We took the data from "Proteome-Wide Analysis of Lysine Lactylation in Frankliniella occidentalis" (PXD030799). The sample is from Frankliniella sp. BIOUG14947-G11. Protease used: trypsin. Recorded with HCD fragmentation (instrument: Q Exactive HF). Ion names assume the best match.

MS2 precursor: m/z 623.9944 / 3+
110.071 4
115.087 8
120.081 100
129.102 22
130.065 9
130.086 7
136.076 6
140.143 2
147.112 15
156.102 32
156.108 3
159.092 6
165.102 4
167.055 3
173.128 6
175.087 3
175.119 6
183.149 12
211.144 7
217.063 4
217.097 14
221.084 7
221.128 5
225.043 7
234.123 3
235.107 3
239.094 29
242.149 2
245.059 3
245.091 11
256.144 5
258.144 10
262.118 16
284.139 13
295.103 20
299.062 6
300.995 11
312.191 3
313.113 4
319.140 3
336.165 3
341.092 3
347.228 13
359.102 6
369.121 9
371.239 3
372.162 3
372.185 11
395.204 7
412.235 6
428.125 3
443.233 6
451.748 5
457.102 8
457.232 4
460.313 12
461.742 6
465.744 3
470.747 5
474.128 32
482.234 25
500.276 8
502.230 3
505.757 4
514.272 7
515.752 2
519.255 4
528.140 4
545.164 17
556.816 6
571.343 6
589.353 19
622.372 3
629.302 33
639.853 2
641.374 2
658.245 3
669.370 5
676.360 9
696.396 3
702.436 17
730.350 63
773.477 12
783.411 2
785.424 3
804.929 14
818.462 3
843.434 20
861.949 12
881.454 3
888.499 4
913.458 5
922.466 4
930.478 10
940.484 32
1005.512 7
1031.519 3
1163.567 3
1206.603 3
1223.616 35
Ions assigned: y1 at 175.119 | y3 at 395.204 | y4 at 482.234 | y5 at 629.302 | y6 at 730.350 | y7 at 843.434 | y8 at 940.484 | y8^2 at 470.747 | y10 at 1223.616 | y11^2 at 676.360 | y13^2 at 804.929 | y14^2 at 861.949 | b2 at 262.118 | b3 at 319.140 | b4 at 519.255 | b7 at 930.478 | b7^2 at 465.744 | b8^2 at 514.272 | y8-H2O^2 at 461.742 | b2-NH3 at 245.091 | b4-NH3 at 502.230 | b7-NH3 at 913.458 | b7-NH3^2 at 457.232 | b8-NH3^2 at 505.757 | a2 at 234.123 | internal PL-CO at 183.149 | internal PL at 211.144 | internal FS-H2O at 217.097 | internal FS at 235.107 | internal PW-CO at 256.144 | internal GK[Lactyl] at 258.144 | internal PW at 284.139 | internal PLT at 312.191 | internal NGK[Lactyl] at 372.185 | internal KPW at 412.235 | imm(F) at 120.081 | imm(Y) at 136.076 | imm(W) at 159.092
Possible sequences:
* FNGK[Lactyl]KPWPLTFSYGR | 0.90
Mods: lactylation on K4
Molecular formula: C90H128N22O22
Precursor mass error: +2.1 ppm
Cleavages seen: 12 of 14
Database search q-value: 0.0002
Precursor neutral mass: 1868.961 Da